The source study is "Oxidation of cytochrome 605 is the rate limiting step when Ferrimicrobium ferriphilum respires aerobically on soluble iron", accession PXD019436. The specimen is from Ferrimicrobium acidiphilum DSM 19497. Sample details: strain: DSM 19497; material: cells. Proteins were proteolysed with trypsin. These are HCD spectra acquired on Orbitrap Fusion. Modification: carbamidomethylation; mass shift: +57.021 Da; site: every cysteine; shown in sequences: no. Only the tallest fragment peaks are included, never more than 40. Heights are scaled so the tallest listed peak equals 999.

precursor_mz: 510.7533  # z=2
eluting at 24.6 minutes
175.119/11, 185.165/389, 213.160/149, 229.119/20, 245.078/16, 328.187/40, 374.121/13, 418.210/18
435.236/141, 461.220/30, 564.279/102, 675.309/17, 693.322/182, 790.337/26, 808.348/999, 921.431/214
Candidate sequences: {"VLDEQ(deam)PYR": "99%"}
Modifications: deamidation on Q5; Molecular formula: C45H69N11O16; Theoretical neutral mass: 1019.4924 Da; Precursor mass error: -0.3 ppm; Bond coverage: 6 of 7; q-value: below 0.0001; From protein: NAD-specific glutamate dehydrogenase (gdhB, A0A0D8FYP6)
Ion assignments: 175.12: y1+; 185.17: a2+; 213.16: b2+; 229.12: LD internal; 245.08: DE internal; 328.19: b3+; 374.12: DEQ(deam) internal; 418.21: y3-NH3+; 435.24: y3+; 461.22: y7++; 564.28: y4+; 675.31: y5-H2O+; 693.32: y5+; 790.34: y6-H2O+; 808.35: y6+; 921.43: y7+